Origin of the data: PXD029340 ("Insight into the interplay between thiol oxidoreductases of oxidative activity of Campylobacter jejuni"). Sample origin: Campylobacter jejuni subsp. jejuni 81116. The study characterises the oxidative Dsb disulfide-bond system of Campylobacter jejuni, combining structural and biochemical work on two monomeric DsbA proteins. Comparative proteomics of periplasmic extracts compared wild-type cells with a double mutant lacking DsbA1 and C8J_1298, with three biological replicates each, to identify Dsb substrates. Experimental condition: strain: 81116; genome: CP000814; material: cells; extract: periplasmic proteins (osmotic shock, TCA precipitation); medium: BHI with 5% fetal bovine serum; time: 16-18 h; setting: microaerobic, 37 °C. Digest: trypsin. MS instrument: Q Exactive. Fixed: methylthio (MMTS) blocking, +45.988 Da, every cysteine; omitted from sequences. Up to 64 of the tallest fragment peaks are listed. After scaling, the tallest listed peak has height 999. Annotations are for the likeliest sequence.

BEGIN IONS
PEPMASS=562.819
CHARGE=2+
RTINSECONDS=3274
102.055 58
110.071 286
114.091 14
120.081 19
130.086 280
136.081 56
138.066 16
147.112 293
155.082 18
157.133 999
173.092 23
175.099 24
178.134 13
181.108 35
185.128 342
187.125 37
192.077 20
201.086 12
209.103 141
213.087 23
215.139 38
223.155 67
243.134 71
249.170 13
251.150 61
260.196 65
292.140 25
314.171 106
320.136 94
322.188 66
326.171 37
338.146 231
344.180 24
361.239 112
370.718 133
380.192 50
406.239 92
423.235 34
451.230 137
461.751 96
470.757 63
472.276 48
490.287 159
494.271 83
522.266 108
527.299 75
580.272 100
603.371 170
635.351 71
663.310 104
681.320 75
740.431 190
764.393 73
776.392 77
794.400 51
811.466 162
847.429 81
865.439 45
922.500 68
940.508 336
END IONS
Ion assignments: 147.112 = y1, 260.196 = y2, 490.287 = y4, 603.371 = y5, 740.431 = y6, 370.718 = y6 2+, 811.466 = y7, 406.239 = y7 2+, 940.508 = y8, 470.757 = y8 2+, 527.299 = y9 2+, 185.128 = b2, 314.171 = b3, 522.266 = b5, 635.351 = b6, 764.393 = b7, 865.439 = b8, 130.086 = y1-NH3, 472.276 = y4-H2O, 922.500 = y8-H2O, 461.751 = y8-H2O 2+, 847.429 = b8-H2O, 157.133 = a2, 494.271 = a5, 173.092 = EA-CO internal, 181.108 = AH-CO internal, 201.086 = EA internal, 209.103 = AH internal, 215.139 = TL internal, 223.155 = HI-CO internal, 243.134 = IE internal, 251.150 = HI internal, 320.136 = EAH-H2O internal, 322.188 = AHI internal, 326.171 = IET-H2O internal, 338.146 = EAH internal, 344.180 = IET internal, 380.192 = HIE internal, 451.230 = IEAH internal, 102.055 = immonium E, 110.071 = immonium H
Possible sequences:
* AIEAHIETLK [0.99]
Modifications: none | Formula: C50H85N13O16 | Calculated mass: 1123.6237 Da | Intensity explained: 87% | Bond coverage: 9 of 9 | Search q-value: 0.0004 | Precursor neutral mass: 1123.623 Da | Order not fixed by the main ion series: none